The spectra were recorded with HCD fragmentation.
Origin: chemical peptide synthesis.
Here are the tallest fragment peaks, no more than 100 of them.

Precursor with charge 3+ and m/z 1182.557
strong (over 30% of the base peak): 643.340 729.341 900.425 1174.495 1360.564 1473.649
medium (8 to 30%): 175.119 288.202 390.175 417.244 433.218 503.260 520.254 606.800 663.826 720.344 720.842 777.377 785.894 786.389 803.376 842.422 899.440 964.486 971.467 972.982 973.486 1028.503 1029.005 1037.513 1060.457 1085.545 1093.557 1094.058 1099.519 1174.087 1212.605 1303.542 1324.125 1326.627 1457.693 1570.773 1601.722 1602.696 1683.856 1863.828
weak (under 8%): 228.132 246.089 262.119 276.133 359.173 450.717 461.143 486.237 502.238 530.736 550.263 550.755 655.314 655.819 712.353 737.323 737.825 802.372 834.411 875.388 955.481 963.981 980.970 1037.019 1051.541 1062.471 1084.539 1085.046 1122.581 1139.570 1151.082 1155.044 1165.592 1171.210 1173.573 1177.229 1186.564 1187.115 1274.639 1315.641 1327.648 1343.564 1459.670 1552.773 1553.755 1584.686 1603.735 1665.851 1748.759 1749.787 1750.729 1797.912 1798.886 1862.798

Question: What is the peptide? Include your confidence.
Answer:
1. EFRSPPQEQINMLLNFQLGENC[+57.0215]PC[+57.0215]PEEIR (0.99)

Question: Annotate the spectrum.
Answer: y1 = 175.119, y2 = 288.202, y3 = 417.244, y5 = 643.340, y6 = 803.376, y7 = 900.425, y7++ = 450.717, y8 = 1060.457, y8++ = 530.736, y9 = 1174.495, y10 = 1303.542, y11 = 1360.564, y12 = 1473.649, y12++ = 737.323, y13 = 1601.722, y14 = 1748.759, y15 = 1862.798, b3 = 433.218, b4 = 520.254, b7 = 842.422, b8 = 971.467, b8++ = 486.237, b9 = 1099.519, b9++ = 550.263, b10 = 1212.605, b10++ = 606.800, b11 = 1326.627, b11++ = 663.826, b12 = 1457.693, b12++ = 729.341, b13 = 1570.773, b13++ = 785.894, b14 = 1683.856, b15 = 1797.912, b15++ = 899.440, b16++ = 972.982, b17++ = 1037.019, b18++ = 1093.557, y13-NH3 = 1584.686, b4-H2O = 502.238, b11-NH3++ = 655.314, b12-H2O++ = 720.344, b12-NH3++ = 720.842, b13-H2O = 1552.773, b13-NH3 = 1553.755, b13-NH3++ = 777.377, b14-H2O = 1665.851, b16-H2O++ = 963.981, b16-NH3++ = 964.486, b17-NH3++ = 1028.503, b18-H2O++ = 1084.539, b18-NH3++ = 1085.046, int. IN = 228.132, int. NM = 246.089, int. NF = 262.119, int. FQ = 276.133, int. INM = 359.173, int. NFQ = 390.175, int. GENC[+57.0215] = 461.143, int. LNFQ = 503.260, b11-NH3++ 13C = 655.819, y12++ 13C = 737.825, b13++ 13C = 786.389, b16++ 13C = 973.486, b17-NH3++ 13C = 1029.005, b17++ 13C = 1037.513, b18-NH3++ 13C = 1085.545, b18++ 13C = 1094.058